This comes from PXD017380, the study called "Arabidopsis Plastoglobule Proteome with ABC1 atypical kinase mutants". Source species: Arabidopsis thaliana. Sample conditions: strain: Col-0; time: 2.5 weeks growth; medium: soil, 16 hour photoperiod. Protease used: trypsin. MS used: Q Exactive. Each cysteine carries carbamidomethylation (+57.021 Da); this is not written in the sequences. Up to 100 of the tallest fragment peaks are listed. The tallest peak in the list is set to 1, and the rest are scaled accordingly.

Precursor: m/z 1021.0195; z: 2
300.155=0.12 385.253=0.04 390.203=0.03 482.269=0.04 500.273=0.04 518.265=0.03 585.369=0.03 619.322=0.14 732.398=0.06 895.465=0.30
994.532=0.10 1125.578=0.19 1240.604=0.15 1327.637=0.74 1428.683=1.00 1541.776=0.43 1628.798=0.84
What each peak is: 518.265 = y5 | 619.322 = y6 +T | 732.398 = y7 +I | 895.465 = y8 +Y | 994.532 = y9 +V | 1125.578 = y10 +M | 1240.604 = y11 +D | 1327.637 = y12 +S | 1428.683 = y13 +T | 1541.776 = y14 +L | 1628.798 = y15 +S | 300.155 = b3 +LEG | 500.273 = b5 +LS | 482.269 = b5-H2O
Peptide call: LEGLSLTSDMVYITQSAGR
Est. probability: 50%
Next best: IEGLSLTSDMVYITQSAGR (confidence 50%)